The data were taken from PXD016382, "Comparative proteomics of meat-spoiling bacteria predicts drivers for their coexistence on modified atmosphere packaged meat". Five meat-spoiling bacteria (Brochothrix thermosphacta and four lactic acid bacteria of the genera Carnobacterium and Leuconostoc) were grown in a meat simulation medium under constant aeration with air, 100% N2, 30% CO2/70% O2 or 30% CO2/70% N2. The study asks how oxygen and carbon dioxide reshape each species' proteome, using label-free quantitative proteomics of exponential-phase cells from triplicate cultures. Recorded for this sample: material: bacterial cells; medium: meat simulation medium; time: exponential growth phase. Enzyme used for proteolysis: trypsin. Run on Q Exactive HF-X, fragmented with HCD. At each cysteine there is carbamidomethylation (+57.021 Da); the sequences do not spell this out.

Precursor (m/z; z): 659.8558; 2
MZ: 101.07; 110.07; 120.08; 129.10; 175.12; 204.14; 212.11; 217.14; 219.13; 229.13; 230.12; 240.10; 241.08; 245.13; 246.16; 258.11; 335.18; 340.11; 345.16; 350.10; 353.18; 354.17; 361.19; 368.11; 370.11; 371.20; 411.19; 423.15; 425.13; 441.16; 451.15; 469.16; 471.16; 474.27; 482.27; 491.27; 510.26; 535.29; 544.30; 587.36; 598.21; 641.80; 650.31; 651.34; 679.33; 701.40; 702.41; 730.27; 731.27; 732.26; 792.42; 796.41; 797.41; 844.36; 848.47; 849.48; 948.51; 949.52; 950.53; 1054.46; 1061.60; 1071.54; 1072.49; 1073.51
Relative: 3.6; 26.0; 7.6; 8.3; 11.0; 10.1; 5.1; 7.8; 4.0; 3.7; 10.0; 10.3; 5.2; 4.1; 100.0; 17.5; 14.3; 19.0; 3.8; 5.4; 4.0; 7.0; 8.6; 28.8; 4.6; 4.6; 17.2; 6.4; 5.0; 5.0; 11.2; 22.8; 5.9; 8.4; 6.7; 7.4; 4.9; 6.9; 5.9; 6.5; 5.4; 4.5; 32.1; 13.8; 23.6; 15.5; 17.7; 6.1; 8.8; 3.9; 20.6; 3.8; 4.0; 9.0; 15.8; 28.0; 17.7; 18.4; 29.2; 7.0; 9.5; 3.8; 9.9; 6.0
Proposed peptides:
1) QEIGVIGMGVMGK	very high
PTMs: none | Chemical formula: C56H99N15O17S2 | Calculated mass: 1317.6785 Da | Mass error: +14.1 ppm | Explained intensity: 30% | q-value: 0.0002 | Order taken from the database: Q1-E2, G4-V5, G7-M8, G9-V10, G12-K13
Annotation: 679.33 -> y7 | 792.42 -> y8 | 949.52 -> y10 M+1 | 948.51 -> y10 | 258.11 -> b2 | 411.19 -> b4-17 | 335.18 -> y3 | 651.34 -> precursor-17^2 | 240.10 -> b2-18 | 204.14 -> y2 | 230.12 -> a2 | 1061.60 -> y11 | 129.10 -> y1-18 | 491.27 -> y5 | 354.17 -> b3-17 | 241.08 -> b2-17 | 510.26 -> b5-17 | 371.20 -> b3 | 353.18 -> b3-18 | 345.16 -> int GMGV | 101.07 -> a1